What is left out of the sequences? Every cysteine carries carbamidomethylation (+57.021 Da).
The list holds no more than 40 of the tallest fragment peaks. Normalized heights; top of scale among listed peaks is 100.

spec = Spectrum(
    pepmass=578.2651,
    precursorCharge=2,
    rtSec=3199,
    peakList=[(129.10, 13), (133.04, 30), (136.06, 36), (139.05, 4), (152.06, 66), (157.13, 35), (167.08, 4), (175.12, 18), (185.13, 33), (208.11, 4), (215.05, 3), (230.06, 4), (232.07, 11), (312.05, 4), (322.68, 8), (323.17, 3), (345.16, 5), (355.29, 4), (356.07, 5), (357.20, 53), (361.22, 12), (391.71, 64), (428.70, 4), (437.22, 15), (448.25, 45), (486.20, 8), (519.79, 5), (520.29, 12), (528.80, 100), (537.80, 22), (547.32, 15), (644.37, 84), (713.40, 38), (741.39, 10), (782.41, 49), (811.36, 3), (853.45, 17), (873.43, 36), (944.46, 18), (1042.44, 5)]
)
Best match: IACS[+79.9663]PVSSVR
Conf.: high
Close rivals: none close
Mass error: +0.1 ppm
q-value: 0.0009
Protein match: Deoxynucleotidyltransferase terminal-interacting protein 2 (DNTTIP2, Q5QJE6)
Position in protein: 114-123
Precursor neutral mass: 1154.516 Da
Annotation:
133.04 imm. C(cam)
157.13 a2
175.12 y1
185.13 b2
232.07 internal-AC
322.68 y6²⁺
345.16 b3
357.20 y7-H3PO4²⁺
361.22 y3
437.22 y8-H3PO4²⁺
448.25 y4
486.20 y8²⁺
547.32 y5
644.37 y6
713.40 y7-H3PO4
811.36 y7
873.43 y8-H3PO4
944.46 y9-H3PO4
1042.44 y9

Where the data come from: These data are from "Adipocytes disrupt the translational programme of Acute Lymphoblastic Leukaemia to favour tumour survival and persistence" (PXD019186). The analysed material came from Homo sapiens. Sample conditions: strain: Nalm-6; material: leukaemia cells isolated from co-culture; health: acute lymphoblastic leukaemia; medium: RPMI 1640 with 10% FBS; extract: phosphopeptides (TiO2 enrichment). Enzyme: trypsin. MS/MS acquired on Q Exactive.